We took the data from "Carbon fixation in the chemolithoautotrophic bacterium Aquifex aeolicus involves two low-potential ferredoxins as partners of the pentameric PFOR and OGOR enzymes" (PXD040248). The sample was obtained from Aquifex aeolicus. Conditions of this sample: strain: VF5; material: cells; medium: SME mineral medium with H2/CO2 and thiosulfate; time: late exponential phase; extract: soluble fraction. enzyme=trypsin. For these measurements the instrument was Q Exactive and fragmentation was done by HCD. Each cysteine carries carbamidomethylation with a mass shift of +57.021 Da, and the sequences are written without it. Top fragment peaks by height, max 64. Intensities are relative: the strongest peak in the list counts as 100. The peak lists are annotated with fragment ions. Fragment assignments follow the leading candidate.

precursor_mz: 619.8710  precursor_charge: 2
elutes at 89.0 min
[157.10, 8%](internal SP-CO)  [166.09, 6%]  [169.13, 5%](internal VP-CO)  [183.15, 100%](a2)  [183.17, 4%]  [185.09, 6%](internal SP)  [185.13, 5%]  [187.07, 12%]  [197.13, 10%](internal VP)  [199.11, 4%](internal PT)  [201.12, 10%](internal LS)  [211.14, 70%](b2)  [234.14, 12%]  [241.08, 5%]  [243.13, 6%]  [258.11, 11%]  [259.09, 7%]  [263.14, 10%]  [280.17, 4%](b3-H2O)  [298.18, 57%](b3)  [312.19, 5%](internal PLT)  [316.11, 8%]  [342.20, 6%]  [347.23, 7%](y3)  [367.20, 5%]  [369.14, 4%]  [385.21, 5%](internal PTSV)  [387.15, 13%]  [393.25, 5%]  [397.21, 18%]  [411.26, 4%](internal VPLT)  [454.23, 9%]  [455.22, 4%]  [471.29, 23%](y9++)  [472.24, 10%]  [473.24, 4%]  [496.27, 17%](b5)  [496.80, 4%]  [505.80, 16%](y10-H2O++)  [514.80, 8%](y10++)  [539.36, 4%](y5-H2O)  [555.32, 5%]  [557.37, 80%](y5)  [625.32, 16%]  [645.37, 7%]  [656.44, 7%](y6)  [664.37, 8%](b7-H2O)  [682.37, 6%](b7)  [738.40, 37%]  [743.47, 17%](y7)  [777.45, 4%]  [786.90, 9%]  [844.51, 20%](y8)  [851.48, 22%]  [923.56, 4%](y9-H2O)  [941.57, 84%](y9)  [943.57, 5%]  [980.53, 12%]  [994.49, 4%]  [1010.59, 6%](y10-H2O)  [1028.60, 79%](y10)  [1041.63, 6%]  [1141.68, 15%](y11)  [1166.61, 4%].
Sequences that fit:
* PLSPTSVPLTVK (0.99)
Formula: C57H99N13O17
Matched intensity: 70%
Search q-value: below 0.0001
Protein: 4Fe-4S Mo/W bis-MGD-type domain-containing protein (aq_116, O66518)
Protein positions: 2-13